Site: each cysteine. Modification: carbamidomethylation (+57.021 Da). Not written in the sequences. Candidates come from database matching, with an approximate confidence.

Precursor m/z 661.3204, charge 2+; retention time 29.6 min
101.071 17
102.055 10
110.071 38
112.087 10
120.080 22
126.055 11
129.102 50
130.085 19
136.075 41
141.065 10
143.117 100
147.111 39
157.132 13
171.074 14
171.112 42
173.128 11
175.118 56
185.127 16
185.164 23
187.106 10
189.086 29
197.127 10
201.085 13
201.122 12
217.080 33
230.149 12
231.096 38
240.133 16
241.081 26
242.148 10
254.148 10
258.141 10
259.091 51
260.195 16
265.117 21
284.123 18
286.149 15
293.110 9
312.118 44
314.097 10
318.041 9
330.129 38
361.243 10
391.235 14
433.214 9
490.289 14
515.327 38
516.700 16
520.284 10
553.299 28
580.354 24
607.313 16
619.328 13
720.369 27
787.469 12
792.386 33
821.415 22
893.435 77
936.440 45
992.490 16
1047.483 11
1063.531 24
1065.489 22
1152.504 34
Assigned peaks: {"y8": 893.44, "b2": 259.09, "y1-H2O": 129.10, "b3-H2O": 312.12, "y1": 147.11, "b3": 330.13, "a2": 231.10, "y7": 792.39, "b2-H2O": 241.08, "y10": 1063.53, "y1-NH3": 130.09, "immonium Q": 101.07, "y5": 607.31, "y9": 992.49, "y2": 260.20, "int. VTG-H2O": 240.13, "y3": 391.24, "a1": 102.06, "y4": 520.28, "int. VTG": 258.14}
Putative peptide: EEAVTGQSEMLK (firm, 99%)
Modifications: none | Molecular formula: C54H92N14O22S | Error: +2.4 ppm | Share of listed intensity explained: 37% | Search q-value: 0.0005

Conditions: Protein digestion was performed with trypsin. Instrument = Q Exactive HF-X.